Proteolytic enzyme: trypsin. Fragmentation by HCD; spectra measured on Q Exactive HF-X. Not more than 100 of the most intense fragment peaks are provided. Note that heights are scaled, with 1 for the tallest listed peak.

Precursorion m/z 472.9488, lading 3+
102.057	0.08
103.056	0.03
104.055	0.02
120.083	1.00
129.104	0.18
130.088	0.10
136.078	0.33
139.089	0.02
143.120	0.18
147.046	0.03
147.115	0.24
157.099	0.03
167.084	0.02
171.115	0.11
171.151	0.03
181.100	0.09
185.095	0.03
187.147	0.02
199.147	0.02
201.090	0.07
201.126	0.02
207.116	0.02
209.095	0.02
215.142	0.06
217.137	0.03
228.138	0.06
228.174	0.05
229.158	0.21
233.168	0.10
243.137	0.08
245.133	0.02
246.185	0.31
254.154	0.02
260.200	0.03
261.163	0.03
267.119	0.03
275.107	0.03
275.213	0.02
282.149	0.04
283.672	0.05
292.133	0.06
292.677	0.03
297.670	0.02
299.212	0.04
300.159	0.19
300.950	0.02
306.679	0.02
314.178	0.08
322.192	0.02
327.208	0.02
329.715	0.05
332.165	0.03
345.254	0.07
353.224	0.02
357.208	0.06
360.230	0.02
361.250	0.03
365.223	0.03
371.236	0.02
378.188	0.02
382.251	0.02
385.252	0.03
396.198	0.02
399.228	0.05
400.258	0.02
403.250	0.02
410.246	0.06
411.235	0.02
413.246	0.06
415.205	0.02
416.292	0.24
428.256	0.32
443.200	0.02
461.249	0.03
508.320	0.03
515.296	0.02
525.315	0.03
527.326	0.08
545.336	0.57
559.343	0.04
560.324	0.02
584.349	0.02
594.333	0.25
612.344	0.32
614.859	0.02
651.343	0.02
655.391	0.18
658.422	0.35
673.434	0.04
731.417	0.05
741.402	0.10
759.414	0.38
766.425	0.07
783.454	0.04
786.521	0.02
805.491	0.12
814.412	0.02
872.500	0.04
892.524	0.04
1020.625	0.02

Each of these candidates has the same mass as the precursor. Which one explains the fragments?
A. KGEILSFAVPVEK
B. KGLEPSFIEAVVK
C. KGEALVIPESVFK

Selected: B, KGLEPSFIEAVVK.

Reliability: very strong, 99%
Ions assigned:
imm E 102.057
imm F 120.083
y1-H2O 129.104
y1-NH3 130.088
int. GL-CO 143.120
y1 147.115
int. PS-CO 157.099
int. PS-H2O 167.084
int. GL 171.115
int. VV-CO 171.151
int. PS 185.095
int. VV 199.147
int. EA 201.090
int. LE-CO 215.142
y2-H2O 228.174
y2-NH3 229.158
int. FI-CO 233.168
int. LE 243.137
y2 246.185
b5-H2O 2+ 254.154
int. FI 261.163
int. GLE-H2O 282.149
b6-H2O 2+ 297.670
b3 299.212
int. GLE 300.159
b6 2+ 306.679
y6 2+ 329.715
int. PSF 332.165
y3 345.254
int. EAVV 399.228
a4 400.258
y7 2+ 403.250
b4-H2O 410.246
int. IEAV 413.246
y4 416.292
b4 428.256
int. FIEA 461.249
b5 525.315
y5-H2O 527.326
y5 545.336
a6 584.349
b6-H2O 594.333
b6 612.344
y6 658.422
a7 731.417
b7-H2O 741.402
b7 759.414
y7 805.491
b8 872.500
y8 892.524